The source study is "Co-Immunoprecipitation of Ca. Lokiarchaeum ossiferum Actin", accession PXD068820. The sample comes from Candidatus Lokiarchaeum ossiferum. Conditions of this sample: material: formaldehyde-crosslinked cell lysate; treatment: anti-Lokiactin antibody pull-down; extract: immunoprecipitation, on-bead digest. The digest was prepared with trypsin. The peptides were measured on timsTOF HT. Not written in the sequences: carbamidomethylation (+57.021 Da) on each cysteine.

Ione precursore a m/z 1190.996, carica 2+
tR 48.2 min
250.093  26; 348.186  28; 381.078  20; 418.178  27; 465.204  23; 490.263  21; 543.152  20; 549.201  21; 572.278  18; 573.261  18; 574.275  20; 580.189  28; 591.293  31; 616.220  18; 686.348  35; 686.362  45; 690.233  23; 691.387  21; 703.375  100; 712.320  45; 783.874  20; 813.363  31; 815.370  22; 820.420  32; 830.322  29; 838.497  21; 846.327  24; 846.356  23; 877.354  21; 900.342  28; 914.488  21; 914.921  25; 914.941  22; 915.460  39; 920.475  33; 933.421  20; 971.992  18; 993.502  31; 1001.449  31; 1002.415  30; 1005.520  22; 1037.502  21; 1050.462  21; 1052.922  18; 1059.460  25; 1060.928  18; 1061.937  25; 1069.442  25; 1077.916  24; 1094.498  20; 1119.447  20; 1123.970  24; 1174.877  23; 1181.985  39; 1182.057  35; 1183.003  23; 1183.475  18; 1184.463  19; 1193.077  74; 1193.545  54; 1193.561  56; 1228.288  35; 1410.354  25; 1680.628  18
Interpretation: FLSQNLPDGCWYGCSMSCAK (0.90)
Chemical formula: C101H149N27O32S4; Calculated mass: 2379.9745 Da; Matched intensity: 19%; Taxon: Candidatus Lokiarchaeum; Measured neutral mass: 2379.977 Da
Fragment annotation:
250.093  26 [unassigned]; 348.186  28 [b3]; 381.078  20 [unassigned]; 418.178  27 [unassigned]; 465.204  23 [y4]; 490.263  21 [unassigned]; 543.152  20 [unassigned]; 549.201  21 [unassigned]; 572.278  18 [b5-H2O]; 573.261  18 [b5-NH3]; 574.275  20 [unassigned]; 580.189  28 [unassigned]; 591.293  31 [unassigned]; 616.220  18 [unassigned]; 686.348  35 [b6-NH3]; 686.362  45 [unassigned]; 690.233  23 [unassigned]; 691.387  21 [unassigned]; 703.375  100 [b6]; 712.320  45 [unassigned]; 783.874  20 [unassigned]; 813.363  31 [unassigned]; 815.370  22 [unassigned]; 820.420  32 [unassigned]; 830.322  29 [unassigned]; 838.497  21 [unassigned]; 846.327  24 [unassigned]; 846.356  23 [unassigned]; 877.354  21 [unassigned]; 900.342  28 [y8]; 914.488  21 [unassigned]; 914.921  25 [unassigned]; 914.941  22 [unassigned]; 915.460  39 [b8]; 920.475  33 [unassigned]; 933.421  20 [unassigned]; 971.992  18 [unassigned]; 993.502  31 [unassigned]; 1001.449  31 [unassigned]; 1002.415  30 [unassigned]; 1005.520  22 [unassigned]; 1037.502  21 [unassigned]; 1050.462  21 [unassigned]; 1052.922  18 [unassigned]; 1059.460  25 [unassigned]; 1060.928  18 [y18++]; 1061.937  25 [unassigned]; 1069.442  25 [unassigned]; 1077.916  24 [unassigned]; 1094.498  20 [unassigned]; 1119.447  20 [unassigned]; 1123.970  24 [unassigned]; 1174.877  23 [unassigned]; 1181.985  39 [precursor-H2O++]; 1182.057  35 [unassigned]; 1183.003  23 [unassigned]; 1183.475  18 [unassigned]; 1184.463  19 [unassigned]; 1193.077  74 [unassigned]; 1193.545  54 [unassigned]; 1193.561  56 [unassigned]; 1228.288  35 [unassigned]; 1410.354  25 [unassigned]; 1680.628  18 [unassigned]